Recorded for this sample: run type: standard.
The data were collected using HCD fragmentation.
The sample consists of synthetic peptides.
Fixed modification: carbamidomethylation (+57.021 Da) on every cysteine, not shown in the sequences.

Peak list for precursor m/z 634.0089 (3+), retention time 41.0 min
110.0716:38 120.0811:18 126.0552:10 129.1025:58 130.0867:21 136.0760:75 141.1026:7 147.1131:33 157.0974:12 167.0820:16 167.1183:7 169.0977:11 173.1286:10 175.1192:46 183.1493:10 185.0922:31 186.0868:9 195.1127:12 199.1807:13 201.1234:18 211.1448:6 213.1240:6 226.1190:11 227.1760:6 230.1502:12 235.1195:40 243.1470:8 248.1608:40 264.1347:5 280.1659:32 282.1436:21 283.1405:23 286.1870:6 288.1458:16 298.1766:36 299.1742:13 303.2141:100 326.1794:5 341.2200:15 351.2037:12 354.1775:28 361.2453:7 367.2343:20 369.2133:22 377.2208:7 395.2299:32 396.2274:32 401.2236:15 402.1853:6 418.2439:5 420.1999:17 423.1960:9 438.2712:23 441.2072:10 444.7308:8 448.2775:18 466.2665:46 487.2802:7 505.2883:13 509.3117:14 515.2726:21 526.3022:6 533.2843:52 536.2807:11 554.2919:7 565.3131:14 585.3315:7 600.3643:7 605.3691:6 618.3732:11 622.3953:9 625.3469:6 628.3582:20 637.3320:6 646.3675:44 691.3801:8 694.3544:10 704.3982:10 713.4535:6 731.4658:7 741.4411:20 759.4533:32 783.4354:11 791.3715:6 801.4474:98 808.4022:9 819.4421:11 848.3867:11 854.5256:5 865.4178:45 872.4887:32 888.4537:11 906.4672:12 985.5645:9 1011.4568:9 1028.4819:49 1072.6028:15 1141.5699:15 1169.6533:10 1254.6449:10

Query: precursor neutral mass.
1899.005 Da. Working: subtract the proton mass 1.00728 from the m/z, then multiply by 3.

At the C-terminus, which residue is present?
Arginine, symbol R.

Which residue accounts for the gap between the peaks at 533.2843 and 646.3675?
It works out to 113.0832, which fits leucine or isoleucine (L/I) (residue mass 113.0841).

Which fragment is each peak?
175.1192 = y1; 303.2141 = y2; 418.2439 = y3; 565.3131 = y4; 694.3544 = y5; 808.4022 = y6; 865.4178 = y7; 1028.4819 = y8; 1141.5699 = y9; 1254.6449 = y10; 235.1195 = b2; 420.1999 = b4; 533.2843 = b5; 646.3675 = b6; 759.4533 = b7; 286.1870 = y2-NH3; 791.3715 = y6-NH3; 848.3867 = y7-NH3; 1011.4568 = y8-NH3; 288.1458 = b3-H2O; 402.1853 = b4-H2O; 515.2726 = b5-H2O; 628.3582 = b6-H2O; 741.4411 = b7-H2O; 854.5256 = b8-H2O; 505.2883 = a5; 618.3732 = a6; 283.1405 = int PAN; 299.1742 = int ANL; 341.2200 = int NLI; 396.2274 = int PANL; 509.3117 = int PANLI; 622.3953 = int PANLIL; 110.0716 = H immonium; 120.0811 = F immonium; 136.0760 = Y immonium

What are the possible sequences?
HPANLILIYGNEFDKR
Estimated probability: 99%

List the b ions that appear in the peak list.
b2, b4, b5, b6 and b7.

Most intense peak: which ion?
At m/z 303.2141: y2, corresponding to the last 2 residues (KR), charge 1+.

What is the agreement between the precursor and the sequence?
That is an error of +2.4 ppm, since the calculated m/z is 634.0074.